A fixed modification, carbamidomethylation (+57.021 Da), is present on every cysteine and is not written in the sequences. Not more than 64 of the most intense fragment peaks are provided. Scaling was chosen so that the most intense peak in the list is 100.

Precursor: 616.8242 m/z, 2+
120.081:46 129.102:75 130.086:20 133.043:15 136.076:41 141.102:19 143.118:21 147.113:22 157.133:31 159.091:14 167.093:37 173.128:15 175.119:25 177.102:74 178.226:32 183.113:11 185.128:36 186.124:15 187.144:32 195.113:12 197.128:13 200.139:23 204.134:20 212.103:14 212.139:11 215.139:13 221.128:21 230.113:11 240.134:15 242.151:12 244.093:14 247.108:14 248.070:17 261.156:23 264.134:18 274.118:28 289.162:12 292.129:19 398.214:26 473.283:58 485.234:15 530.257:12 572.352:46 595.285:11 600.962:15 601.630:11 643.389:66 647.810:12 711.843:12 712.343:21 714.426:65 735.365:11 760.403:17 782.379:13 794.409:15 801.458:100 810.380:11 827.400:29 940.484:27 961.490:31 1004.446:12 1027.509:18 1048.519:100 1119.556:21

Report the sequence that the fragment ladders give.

With a charge of 2+, the precursor at m/z 616.8242 amounts to 1231.634 Da as a neutral molecule.

Stepping through the y ions from the C-terminus, beginning from water plus a proton (19.018):
y1 175.119: +156.101 = R
y2 289.162: +114.043 = N
y4 473.283: +184.121 = perhaps A + L/I (order unknown)
y5 572.352: +99.069 = V
y6 643.389: +71.037 = A
y7 714.426: +71.037 = A
y8 801.458: +87.032 = S
y9 961.490: +160.032 = C(+57.02)
y10 1048.519: +87.029 = S
y11 1119.556: +71.037 = A
Remaining mass between the last y ion and MH+: 113.09 = L/I

Together the steps give LASCSAAV<gap 184.121>NR, with each open stretch written as its mass. Mass does not tell L from I, so L stands for either.

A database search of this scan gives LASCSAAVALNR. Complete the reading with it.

184.121 Da is AL, whose residues add up to 184.121.
Calculated mass 1231.634 Da; observed 1231.634 Da.

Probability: 0.99
Explained peaks: 133.043 is immonium C(cam), 157.133 is a_2, 175.119 is y_1, 185.128 is b_2, 212.103 is int SAA-H2O, 230.113 is int SAA, 242.151 is int AAV, 289.162 is y_2, 473.283 is y_4, 572.352 is y_5, 643.389 is y_6, 714.426 is y_7, 801.458 is y_8, 961.490 is y_9, 1048.519 is y_10, 1119.556 is y_11